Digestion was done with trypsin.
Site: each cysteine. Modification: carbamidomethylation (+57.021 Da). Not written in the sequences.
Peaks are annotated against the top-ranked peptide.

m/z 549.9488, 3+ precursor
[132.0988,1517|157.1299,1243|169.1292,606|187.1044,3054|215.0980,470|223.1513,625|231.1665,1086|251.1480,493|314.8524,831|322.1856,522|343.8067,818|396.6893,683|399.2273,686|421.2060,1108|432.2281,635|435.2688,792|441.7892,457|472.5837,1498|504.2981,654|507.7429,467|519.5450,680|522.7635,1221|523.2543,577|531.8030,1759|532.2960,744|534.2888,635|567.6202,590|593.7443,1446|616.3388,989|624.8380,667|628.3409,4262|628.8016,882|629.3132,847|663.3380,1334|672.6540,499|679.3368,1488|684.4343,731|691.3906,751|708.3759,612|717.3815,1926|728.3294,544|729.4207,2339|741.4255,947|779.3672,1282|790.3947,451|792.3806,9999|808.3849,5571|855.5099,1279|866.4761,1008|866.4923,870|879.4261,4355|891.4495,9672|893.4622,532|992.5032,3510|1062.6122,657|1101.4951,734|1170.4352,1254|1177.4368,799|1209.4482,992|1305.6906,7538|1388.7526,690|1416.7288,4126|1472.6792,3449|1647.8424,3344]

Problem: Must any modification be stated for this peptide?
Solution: No modifications to list.

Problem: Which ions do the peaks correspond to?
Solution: 1305.69 (y12) | 1416.73 (y13-NH3) | 1647.84 (prec) | 187.10 (a2) | 729.42 (y6) | 717.38 (y13(2+)) | 531.80 (y9(2+)) | 616.34 (y5) | 866.49 (y7) | 624.84 (y11(2+)) | 1062.61 (y9) | 708.38 (y13-H2O(2+))

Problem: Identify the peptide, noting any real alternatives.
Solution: DVQGGEPVHLLNVDR (90%)

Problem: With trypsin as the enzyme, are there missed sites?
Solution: None present.

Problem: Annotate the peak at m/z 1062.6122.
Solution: m/z 1062.6122 is y9: the last 9 residues (PVHLLNVDR), charge 1+.